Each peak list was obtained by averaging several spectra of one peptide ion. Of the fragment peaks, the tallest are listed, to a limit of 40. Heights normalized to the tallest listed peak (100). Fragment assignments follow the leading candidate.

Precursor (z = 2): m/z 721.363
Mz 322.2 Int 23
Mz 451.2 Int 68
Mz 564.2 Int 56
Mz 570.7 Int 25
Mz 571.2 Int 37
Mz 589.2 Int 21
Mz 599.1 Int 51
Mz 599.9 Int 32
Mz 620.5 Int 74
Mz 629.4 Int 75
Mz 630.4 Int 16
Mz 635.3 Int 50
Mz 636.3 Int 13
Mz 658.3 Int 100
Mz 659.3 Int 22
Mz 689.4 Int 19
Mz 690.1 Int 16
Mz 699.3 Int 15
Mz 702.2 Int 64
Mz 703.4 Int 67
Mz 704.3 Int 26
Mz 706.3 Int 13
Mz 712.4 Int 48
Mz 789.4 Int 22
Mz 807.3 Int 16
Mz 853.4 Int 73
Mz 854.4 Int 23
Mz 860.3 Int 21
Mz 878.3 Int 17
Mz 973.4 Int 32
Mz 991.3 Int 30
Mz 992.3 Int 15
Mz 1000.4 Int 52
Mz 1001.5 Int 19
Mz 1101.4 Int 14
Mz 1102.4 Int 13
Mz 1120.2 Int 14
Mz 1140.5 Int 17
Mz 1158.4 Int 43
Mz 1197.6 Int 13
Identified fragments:
y2 +M[Oxidation]R	322.2
y3 +E	451.2
y4 +L	564.2
y5 +A	635.3
y7 +MS	853.4
y8 +F	1000.4
y9 +T	1101.4
y10 +G	1158.4
y11^2 +V	629.4
b6	589.2
b8 +MS	807.3
b9 +A	878.3
b10 +L	991.3
y10-H2O	1140.5
b8-H2O	789.4
b9-H2O	860.3
b10-H2O	973.4
precursor-H2O^2	712.4
y5 M+1	636.3
y7 M+1	854.4
b10 M+1	992.3
y8 M+1	1001.5
Potential peptides: {"ALVGTFMSALEM[Oxidation]R": "firm, 99%"}
Formula: C62H104N16O19S2
Calculated monoisotopic mass: 1440.7105 Da
Cleavages seen: 9 of 12
Protein match: Triokinase/FMN cyclase (Tkfc, Q4KLZ6)
Protein's organism: Rattus norvegicus
Order not shown by the fragments: A1-L2, M7-S8, M12-R13

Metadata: The sample is from Rattus norvegicus. Ions fragmented via CID. Fragments were measured at unit resolution, so match them within 0.5 m/z.